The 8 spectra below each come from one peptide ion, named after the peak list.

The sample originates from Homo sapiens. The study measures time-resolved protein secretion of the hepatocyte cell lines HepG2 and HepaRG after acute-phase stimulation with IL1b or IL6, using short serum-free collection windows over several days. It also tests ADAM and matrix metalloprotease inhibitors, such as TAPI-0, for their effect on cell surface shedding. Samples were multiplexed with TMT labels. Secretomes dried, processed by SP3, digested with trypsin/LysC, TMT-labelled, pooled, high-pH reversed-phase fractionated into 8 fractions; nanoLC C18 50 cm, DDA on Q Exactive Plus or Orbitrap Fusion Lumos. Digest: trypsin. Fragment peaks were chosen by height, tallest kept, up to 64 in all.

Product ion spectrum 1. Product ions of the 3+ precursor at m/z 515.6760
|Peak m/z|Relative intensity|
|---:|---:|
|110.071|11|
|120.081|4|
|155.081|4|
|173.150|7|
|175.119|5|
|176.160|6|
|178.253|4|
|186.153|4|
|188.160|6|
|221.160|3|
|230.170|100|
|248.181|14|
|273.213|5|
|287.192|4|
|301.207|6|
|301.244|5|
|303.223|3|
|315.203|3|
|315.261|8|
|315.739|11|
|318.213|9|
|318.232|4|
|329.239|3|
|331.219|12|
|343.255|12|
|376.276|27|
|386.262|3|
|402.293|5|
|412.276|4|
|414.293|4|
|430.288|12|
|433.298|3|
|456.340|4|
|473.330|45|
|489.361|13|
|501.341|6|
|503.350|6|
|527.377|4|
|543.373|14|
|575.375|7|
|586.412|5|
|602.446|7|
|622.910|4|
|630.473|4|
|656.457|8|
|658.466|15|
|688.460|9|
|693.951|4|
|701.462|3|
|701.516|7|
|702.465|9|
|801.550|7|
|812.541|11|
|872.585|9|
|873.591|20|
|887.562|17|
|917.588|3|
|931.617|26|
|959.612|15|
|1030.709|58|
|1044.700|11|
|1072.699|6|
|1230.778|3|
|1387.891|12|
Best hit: (tmt)-AK(tmt)PGFLPK(tmt)
Match probability: 0.99
Formula: C66[13C]12H128N13[15N]3O15 | Calculated mass: 1544.0059 Da | Bond coverage: 6 of 7 | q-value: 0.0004 | Source protein: Protein PRRC2C (PRRC2C, Q9Y520) | Protein's organism: Homo sapiens | Order not shown by the fragments: P3-G4
Interpreted peaks:
120.081	imm F
230.170	cleaved tag
273.213	a1
301.207	b1
376.276	y1
473.330	y2
586.412	y3
622.910	y7^2
630.473	a2
658.466	b2
812.541	b4
887.562	y6
931.617	a5
959.612	b5
1044.700	a6
1072.699	b6

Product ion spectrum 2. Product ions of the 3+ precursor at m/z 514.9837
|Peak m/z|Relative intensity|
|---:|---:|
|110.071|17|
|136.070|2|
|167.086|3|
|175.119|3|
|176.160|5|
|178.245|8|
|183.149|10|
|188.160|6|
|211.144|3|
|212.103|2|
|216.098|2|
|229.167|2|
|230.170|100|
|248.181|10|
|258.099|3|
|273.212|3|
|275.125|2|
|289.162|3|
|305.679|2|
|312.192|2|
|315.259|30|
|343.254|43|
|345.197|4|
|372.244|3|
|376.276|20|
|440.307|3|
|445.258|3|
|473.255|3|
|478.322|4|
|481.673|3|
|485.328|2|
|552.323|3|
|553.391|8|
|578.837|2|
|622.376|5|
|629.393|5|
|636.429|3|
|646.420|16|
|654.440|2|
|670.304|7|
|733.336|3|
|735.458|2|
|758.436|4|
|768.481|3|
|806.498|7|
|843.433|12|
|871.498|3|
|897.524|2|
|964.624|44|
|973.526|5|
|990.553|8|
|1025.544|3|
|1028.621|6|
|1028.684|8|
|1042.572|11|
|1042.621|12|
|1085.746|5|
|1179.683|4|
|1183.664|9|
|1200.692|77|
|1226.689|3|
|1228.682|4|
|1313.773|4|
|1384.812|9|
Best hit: (tmt)-IPITNENRK(tmt)
Match probability: 0.99
Formula: C62[13C]8H121N17[15N]2O19 | Calculated mass: 1541.9295 Da | Bond coverage: 7 of 8 | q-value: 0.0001 | Source protein: Ubiquitin-protein ligase E3A (UBE3A, Q05086) | Protein's organism: Homo sapiens | Order not shown by the fragments: N7-R8
Interpreted peaks:
183.149	int PI-CO
211.144	int PI
216.098	int TN
230.170	cleaved tag
312.192	int PIT
315.259	a1
343.254	b1
376.276	y1
440.307	b2
445.258	y5^2
552.323	y7^2
553.391	b3
629.393	y3-NH3
636.429	b4-H2O
646.420	y3
654.440	b4
758.436	y4-NH3
768.481	b5
871.498	y5-H2O
897.524	b6
973.526	y6-NH3
990.553	y6
1183.664	y8-NH3
1200.692	y8

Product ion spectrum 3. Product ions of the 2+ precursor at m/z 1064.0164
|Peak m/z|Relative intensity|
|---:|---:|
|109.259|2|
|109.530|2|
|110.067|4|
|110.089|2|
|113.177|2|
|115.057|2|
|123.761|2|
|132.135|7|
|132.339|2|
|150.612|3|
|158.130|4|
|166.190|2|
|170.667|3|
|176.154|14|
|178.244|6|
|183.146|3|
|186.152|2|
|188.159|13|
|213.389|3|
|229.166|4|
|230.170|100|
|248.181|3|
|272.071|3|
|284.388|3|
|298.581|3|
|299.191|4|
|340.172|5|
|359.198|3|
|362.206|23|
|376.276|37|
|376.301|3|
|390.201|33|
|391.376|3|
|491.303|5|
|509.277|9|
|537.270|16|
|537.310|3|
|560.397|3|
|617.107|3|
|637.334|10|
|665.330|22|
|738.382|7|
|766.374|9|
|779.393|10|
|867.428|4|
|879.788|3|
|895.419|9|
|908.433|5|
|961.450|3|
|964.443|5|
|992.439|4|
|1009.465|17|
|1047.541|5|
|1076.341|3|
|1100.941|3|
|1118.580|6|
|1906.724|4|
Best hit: (tmt)-C(cam)FQTENPLEC(cam)QDK(tmt)
Match probability: 0.99
Formula: C84[13C]8H145N21[15N]2O30S2 | Calculated mass: 2126.0178 Da | Bond coverage: 10 of 12 | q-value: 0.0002 | Source protein: Alpha-fetoprotein (AFP, P02771) | Protein's organism: Homo sapiens | Order not shown by the fragments: P7-L8, C10-Q11
Interpreted peaks:
230.170	cleaved tag
362.206	a1
376.276	y1
390.201	b1
491.303	y2
509.277	a2
537.270	b2
637.334	a3
665.330	b3
738.382	a4
766.374	b4
779.393	y4
867.428	a5
895.419	b5
908.433	y5
992.439	b6-NH3
1009.465	b6
1118.580	y7

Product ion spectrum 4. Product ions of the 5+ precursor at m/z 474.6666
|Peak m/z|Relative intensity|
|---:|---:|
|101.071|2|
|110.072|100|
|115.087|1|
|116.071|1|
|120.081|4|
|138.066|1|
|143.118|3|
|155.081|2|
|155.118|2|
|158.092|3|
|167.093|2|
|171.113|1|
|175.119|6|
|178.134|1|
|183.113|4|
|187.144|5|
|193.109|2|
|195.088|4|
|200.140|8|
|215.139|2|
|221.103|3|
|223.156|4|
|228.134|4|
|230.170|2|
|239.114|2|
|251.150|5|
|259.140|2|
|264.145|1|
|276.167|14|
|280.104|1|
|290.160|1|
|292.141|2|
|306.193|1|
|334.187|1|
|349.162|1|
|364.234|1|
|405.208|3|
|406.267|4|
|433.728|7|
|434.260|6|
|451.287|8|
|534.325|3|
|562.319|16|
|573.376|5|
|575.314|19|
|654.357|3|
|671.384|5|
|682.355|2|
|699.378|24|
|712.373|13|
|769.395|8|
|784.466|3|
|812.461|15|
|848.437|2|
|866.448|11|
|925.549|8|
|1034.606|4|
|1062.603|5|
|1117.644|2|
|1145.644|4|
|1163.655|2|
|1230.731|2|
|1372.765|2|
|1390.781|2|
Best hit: (tmt)-GFQHLLHTLNLPGHGLETR
Match probability: 0.99
Formula: C104[13C]4H170N31[15N]O28 | Calculated mass: 2368.2967 Da | Bond coverage: 15 of 18 | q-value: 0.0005 | Source protein: Kallistatin (SERPINA4, P29622) | Protein's organism: Homo sapiens | Order not shown by the fragments: G1-F2, L9-N10, G15-L16
Interpreted peaks:
101.071	imm Q
110.072	imm H
120.081	imm F
143.118	int GL-CO
155.081	int PG
158.092	y1-NH3
167.093	int GH-CO
171.113	int GL
175.119	y1
187.144	int TL-CO
195.088	int GH
200.140	int LN-CO
215.139	int TL
221.103	int HT-H2O
223.156	int HL-CO
228.134	int LN
230.170	cleaved tag
239.114	int HT
251.150	int HL
259.140	y2-NH3
276.167	y2
292.141	int PGH
349.162	int PGHG
364.234	int HLL
405.208	y3
406.267	a2
433.728	y8^2
434.260	b2
534.325	a3
562.319	b3
575.314	y5
654.357	y12^2
671.384	a4
682.355	b4-NH3
699.378	b4
712.373	y6
769.395	y7
784.466	a5
812.461	b5
848.437	y8-H2O
866.448	y8
925.549	b6
1034.606	a7
1062.603	b7
1145.644	b8-H2O
1163.655	b8
1372.765	b10-H2O
1390.781	b10

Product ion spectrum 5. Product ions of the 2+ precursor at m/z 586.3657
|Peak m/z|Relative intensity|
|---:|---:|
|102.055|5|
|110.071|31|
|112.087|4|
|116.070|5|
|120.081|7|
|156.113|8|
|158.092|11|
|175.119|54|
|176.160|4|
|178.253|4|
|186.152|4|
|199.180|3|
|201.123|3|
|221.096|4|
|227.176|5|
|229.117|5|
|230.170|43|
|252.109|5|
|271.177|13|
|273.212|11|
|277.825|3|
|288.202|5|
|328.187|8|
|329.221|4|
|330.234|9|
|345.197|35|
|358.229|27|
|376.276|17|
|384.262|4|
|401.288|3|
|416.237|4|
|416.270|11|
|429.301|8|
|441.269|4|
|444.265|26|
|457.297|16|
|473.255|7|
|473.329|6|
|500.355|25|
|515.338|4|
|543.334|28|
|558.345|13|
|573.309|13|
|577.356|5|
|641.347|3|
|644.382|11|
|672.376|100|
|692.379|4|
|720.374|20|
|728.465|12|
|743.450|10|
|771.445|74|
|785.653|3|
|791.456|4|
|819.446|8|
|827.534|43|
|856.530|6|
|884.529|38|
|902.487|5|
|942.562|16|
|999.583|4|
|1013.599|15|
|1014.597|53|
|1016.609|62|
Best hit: (tmt)-DVVEVLLR
Match probability: 0.99
Formula: C50[13C]4H95N12[15N]O15 | Calculated mass: 1170.7175 Da | Bond coverage: 7 of 7 | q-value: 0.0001 | Source protein: Ankyrin repeat and SAM domain-containing protein 1A (ANKS1A, Q92625) | Protein's organism: Homo sapiens | Order not shown by the fragments: none
Interpreted peaks:
102.055	imm E
112.087	imm R-NH3
158.092	y1-NH3
175.119	y1
199.180	int LL-CO
201.123	int VE-CO
227.176	int LL
229.117	int VE
230.170	cleaved tag
271.177	y2-NH3
288.202	y2
328.187	int VVE
345.197	b1
384.262	y3-NH3
401.288	y3
416.270	a2
441.269	int VEVL
444.265	b2
500.355	y4
515.338	a3
543.334	b3
577.356	p-H2O^2
644.382	a4
672.376	b4
728.465	y6
743.450	a5
771.445	b5
827.534	y7
856.530	a6
884.529	b6

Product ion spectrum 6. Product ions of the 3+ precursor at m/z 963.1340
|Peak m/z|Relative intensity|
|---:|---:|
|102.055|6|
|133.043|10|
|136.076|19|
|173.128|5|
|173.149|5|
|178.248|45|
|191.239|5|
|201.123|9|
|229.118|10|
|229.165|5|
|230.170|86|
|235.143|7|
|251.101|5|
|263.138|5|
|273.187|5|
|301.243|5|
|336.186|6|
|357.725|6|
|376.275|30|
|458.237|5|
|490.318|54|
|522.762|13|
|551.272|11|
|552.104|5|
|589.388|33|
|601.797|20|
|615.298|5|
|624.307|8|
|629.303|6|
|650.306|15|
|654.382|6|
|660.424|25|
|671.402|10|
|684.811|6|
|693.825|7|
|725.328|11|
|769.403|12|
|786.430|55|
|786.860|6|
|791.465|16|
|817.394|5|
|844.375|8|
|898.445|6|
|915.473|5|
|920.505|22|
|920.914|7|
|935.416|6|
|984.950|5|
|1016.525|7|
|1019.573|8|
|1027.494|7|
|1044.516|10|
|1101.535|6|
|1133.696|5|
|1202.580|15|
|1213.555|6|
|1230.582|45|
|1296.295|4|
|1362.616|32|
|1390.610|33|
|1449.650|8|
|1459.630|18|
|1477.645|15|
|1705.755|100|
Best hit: (tmt)-LRGDDEEGEC(cam)SIDYVEMAVNK(tmt)
Match probability: 0.99
Formula: C115[13C]8H197N29[15N]2O44S2 | Calculated mass: 2886.3781 Da | Bond coverage: 16 of 20 | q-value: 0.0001 | Source protein: Cytosolic 10-formyltetrahydrofolate dehydrogenase (ALDH1L1, O75891) | Protein's organism: Homo sapiens | Order not shown by the fragments: L1-D4, I12-D13
Interpreted peaks:
102.055	imm E
133.043	imm C(cam)
136.076	imm Y
173.128	int SI-CO
201.123	int SI
229.118	int ID
230.170	cleaved tag
235.143	int YV-CO
263.138	int YV
376.275	y1
458.237	b6^2
490.318	y2
522.762	b7^2
551.272	b8^2
589.388	y3
654.382	b4-NH3
660.424	y4
671.402	b4
769.403	b5-NH3
786.430	b5
786.860	b12-H2O^2
791.465	y5
844.375	b13-H2O^2
898.445	b6-NH3
915.473	b6
920.505	y6
1016.525	a7
1019.573	y7
1027.494	b7-NH3
1044.516	b7
1101.535	b8
1202.580	a9
1213.555	b9-NH3
1230.582	b9
1362.616	a10
1390.610	b10
1449.650	a11
1459.630	b11-H2O
1477.645	b11
1705.755	b13

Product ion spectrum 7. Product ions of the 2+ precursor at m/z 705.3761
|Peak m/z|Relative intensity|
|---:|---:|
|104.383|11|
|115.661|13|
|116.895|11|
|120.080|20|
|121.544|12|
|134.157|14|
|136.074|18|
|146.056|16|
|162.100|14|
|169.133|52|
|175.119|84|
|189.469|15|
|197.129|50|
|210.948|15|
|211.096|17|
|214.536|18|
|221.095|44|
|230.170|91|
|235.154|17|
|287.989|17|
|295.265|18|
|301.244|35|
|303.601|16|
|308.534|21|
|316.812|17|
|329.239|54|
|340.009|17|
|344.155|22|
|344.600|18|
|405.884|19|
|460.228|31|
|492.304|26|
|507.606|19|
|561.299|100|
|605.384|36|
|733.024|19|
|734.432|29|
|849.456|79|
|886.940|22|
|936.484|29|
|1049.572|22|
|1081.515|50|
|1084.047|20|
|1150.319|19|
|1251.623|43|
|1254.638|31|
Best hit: (tmt)-VYIEDSLGER
Match probability: 0.99
Formula: C59[13C]4H101N14[15N]O21 | Calculated mass: 1408.7401 Da | Bond coverage: 8 of 9 | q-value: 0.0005 | Source protein: Integrator complex subunit 1 (INTS1, Q8N201) | Protein's organism: Homo sapiens | Order not shown by the fragments: G8-E9
Interpreted peaks:
136.074	imm Y
175.119	y1
230.170	cleaved tag
301.244	a1
329.239	b1
344.155	y3-NH3
492.304	b2
561.299	y5
605.384	b3
734.432	b4
849.456	b5
936.484	b6
1049.572	b7
1081.515	y9

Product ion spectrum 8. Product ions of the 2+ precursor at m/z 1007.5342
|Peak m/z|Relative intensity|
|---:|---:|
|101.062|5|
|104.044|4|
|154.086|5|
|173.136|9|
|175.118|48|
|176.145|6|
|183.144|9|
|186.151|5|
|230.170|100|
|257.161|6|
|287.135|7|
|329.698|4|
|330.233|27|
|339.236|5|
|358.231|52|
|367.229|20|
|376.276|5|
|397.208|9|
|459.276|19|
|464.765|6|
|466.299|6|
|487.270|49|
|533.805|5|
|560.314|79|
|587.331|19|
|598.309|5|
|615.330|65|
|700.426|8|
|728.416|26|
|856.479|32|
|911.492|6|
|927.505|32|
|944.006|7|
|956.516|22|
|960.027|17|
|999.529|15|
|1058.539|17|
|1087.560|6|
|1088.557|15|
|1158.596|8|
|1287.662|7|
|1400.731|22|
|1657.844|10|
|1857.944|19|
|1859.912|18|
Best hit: (tmt)-QEQIQAMPLADSQAVR
Match probability: 0.99
Formula: C82[13C]4H145N24[15N]O28S | Calculated mass: 2013.0516 Da | Bond coverage: 9 of 15 | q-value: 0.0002 | Source protein: Plectin (PLEC, Q15149) | Protein's organism: Homo sapiens | Order not shown by the fragments: P8-D11, S12-V15
Interpreted peaks:
175.118	y1
230.170	cleaved tag
257.161	y2-NH3
287.135	int SQA
330.233	a1
358.231	b1
397.208	int PLAD
459.276	a2
487.270	b2
560.314	y5
587.331	a3
598.309	b3-NH3
615.330	b3
728.416	b4
856.479	b5
927.505	b6
956.516	y9
1058.539	b7
1087.560	y10
1158.596	y11